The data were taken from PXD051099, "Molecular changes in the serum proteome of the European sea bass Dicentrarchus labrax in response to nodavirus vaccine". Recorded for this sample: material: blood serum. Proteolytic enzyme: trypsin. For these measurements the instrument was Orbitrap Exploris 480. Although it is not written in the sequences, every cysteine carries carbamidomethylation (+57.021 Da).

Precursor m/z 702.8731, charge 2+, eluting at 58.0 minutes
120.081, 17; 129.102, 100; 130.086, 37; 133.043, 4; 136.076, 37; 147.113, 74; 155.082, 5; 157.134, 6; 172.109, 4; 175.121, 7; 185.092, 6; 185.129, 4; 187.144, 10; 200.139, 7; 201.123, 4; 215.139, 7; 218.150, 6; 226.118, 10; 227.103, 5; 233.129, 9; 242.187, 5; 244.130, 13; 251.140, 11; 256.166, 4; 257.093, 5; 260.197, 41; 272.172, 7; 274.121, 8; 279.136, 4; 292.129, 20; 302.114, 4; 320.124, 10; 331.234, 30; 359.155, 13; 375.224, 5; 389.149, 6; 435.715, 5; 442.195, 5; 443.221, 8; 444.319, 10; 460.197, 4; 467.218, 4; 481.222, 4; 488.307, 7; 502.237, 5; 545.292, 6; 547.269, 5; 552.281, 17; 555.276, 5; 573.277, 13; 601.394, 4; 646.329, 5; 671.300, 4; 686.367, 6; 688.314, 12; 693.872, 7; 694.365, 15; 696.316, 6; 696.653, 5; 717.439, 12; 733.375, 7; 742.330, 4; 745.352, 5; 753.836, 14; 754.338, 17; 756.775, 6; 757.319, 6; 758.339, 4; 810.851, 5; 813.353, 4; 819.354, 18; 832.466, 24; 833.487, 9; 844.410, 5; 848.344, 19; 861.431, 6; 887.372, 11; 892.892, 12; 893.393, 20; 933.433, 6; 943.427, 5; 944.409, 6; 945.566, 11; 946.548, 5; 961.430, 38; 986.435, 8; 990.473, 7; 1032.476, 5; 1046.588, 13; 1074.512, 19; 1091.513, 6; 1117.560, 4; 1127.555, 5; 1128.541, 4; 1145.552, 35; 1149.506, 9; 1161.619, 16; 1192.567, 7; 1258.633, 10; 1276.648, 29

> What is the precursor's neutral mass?
Evaluating 2 × (m/z − 1.00728) gives 1403.732 Da.

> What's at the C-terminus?
K = lysine.

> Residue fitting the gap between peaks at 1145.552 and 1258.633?
Spacing 113.081 -> leucine or isoleucine (L/I), residue mass 113.084.

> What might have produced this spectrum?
{"KDN[Deamidated]TIDCIIAIK": "99%"}

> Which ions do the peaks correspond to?
147.11 -> y1, 260.20 -> y2, 331.23 -> y3, 444.32 -> y4, 717.44 -> y6, 832.47 -> y7, 1046.59 -> y9, 1161.62 -> y10, 1276.65 -> y11, 244.13 -> b2, 359.16 -> b3, 460.20 -> b4, 688.31 -> b6, 848.34 -> b7, 961.43 -> b8, 481.22 -> b8^2, 1074.51 -> b9, 1145.55 -> b10, 1258.63 -> b11, 129.10 -> y1-H2O, 130.09 -> y1-NH3, 242.19 -> y2-H2O, 226.12 -> b2-H2O, 227.10 -> b2-NH3, 442.20 -> b4-H2O, 555.28 -> b5-H2O, 943.43 -> b8-H2O, 944.41 -> b8-NH3, 933.43 -> a8, 1117.56 -> a10, 693.87 -> precursor-H2O^2, 694.37 -> precursor-NH3^2, 157.13 -> internal IA-CO, 185.13 -> internal IA, 187.14 -> internal TI-CO, 215.14 -> internal TI, 274.12 -> internal CI, 389.15 -> internal IDC, 502.24 -> internal IDCI, 133.04 -> imm C(cam)